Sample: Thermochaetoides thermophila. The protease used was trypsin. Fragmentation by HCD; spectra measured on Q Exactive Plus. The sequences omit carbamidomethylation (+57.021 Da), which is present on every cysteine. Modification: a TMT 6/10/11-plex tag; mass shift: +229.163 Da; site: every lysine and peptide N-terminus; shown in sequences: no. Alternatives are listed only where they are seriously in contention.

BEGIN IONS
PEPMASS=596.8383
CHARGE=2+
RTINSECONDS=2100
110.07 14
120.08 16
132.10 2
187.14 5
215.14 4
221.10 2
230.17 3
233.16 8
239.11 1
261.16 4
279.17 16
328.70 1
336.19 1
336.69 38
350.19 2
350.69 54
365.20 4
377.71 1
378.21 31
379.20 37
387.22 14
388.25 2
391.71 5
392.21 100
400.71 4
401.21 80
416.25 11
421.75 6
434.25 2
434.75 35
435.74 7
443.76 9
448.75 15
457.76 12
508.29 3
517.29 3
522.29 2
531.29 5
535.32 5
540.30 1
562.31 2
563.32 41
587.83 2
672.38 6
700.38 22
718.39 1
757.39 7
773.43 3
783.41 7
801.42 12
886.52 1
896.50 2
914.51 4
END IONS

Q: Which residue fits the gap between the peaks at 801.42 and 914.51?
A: Measured gap 113.09 versus residue mass 113.08: a match to leucine or isoleucine (L/I).

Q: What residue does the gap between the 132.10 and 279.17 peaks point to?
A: The difference is 147.07, which corresponds to phenylalanine (F), residue mass 147.07.

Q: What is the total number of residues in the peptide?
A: Residue count: 7.

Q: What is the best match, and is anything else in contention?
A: WFHTLFI [secure, 99%]

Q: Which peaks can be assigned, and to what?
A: 110.07 imm(H), 120.08 imm(F), 132.10 y1, 187.14 internal-TL-CO, 215.14 internal-TL, 221.10 internal-HT-H2O, 230.17 whole tag, 239.11 internal-HT, 261.16 y2-H2O, 279.17 y2, 388.25 a1, 392.21 b4-H2O++, 401.21 b4++, 416.25 b1, 448.75 b5-H2O++, 457.76 b5++, 522.29 b6-H2O++, 531.29 b6++, 535.32 a2, 563.32 b2, 587.83 p-H2O++, 672.38 a3, 700.38 b3, 773.43 a4, 783.41 b4-H2O, 801.42 b4, 886.52 a5, 896.50 b5-H2O, 914.51 b5

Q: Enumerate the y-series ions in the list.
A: y1 and y2.